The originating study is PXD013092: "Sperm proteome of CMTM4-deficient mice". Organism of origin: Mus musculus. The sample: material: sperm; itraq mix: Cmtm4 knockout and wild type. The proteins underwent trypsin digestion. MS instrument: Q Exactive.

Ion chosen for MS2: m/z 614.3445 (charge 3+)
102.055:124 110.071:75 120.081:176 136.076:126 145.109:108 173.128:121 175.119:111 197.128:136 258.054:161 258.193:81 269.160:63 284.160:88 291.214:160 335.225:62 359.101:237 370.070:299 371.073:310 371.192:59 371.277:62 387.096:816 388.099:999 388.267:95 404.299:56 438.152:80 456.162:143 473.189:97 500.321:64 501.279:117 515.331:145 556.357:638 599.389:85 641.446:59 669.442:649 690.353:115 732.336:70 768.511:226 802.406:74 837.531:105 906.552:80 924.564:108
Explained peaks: 175.12 (y1); 802.41 (y6); 258.19 (b1); 371.28 (b2); 500.32 (b3); 599.39 (b4); 102.06 (imm(E)); 145.11 (cleaved tag)
Best match: (itraq4)-LIEVAQQLEQELQR [fairly confident]
Modified residues: an iTRAQ 4-plex tag on the N-terminus | Formula: C77[13C]3H137N22[15N]O26 | Calculated monoisotopic mass: 1840.0176 Da | Species: Mus musculus | Observed mass: 1840.012 Da